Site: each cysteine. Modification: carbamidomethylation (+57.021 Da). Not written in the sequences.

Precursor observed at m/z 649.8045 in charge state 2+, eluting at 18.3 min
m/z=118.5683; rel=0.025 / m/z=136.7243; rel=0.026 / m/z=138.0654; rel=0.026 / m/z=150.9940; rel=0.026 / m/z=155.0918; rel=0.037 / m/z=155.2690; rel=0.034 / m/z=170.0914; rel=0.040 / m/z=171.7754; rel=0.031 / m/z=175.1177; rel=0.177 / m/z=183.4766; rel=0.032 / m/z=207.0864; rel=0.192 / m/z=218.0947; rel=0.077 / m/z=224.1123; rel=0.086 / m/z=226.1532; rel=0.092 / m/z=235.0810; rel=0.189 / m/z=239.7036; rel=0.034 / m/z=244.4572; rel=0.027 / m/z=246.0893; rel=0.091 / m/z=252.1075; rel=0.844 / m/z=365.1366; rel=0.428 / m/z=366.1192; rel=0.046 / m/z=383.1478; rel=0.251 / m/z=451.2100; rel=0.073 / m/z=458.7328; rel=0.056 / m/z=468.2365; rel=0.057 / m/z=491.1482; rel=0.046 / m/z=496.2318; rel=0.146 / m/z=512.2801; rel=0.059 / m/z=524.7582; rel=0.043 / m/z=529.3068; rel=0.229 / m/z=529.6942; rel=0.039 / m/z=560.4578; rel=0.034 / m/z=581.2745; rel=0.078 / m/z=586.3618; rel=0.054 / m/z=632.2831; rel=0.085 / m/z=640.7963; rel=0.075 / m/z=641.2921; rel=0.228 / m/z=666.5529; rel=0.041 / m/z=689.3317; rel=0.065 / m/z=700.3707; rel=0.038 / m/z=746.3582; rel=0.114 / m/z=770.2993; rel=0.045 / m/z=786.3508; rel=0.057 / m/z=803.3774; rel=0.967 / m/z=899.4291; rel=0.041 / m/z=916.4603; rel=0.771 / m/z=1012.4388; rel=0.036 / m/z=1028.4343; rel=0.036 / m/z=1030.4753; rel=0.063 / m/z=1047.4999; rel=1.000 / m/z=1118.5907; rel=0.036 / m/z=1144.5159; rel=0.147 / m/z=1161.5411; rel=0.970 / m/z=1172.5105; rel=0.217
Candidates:
- HNMLGGCPKER 99%
Mods: only the fixed ones; Mass error: -5.8 ppm; Matched intensity: 85%; Bonds covered: 8 of 10; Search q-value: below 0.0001; Source protein: Glutathione S-transferase class-mu 26 kDa isozyme (P08515); Protein's organism: Schistosoma japonicum; Observed mass: 1297.594 Da; Order not shown by the fragments: P8-E10
Matched peaks: 175.1177: y1; 218.0947: int(NM-28); 224.1123: a2; 226.1532: int(PK); 235.0810: b2-17; 246.0893: int(NM); 252.1075: b2; 365.1366: b3-18; 366.1192: b3-17; 383.1478: b3; 458.7328: y8^2; 468.2365: a4; 496.2318: b4; 512.2801: y4-17; 529.3068: y4; 581.2745: y10^2; 640.7963: precursor-18^2; 641.2921: precursor-17^2; 689.3317: y5; 746.3582: y6; 770.2993: b7; 786.3508: y7-17; 803.3774: y7; 899.4291: y8-17; 916.4603: y8; 1030.4753: y9-17; 1047.4999: y9; 1144.5159: y10-17; 1161.5411: y10

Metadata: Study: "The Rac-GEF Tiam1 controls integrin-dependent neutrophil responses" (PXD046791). Derived from Mus musculus. Enzyme used for proteolysis: trypsin. Acquisition details: instrument Orbitrap Fusion Lumos, fragmentation HCD.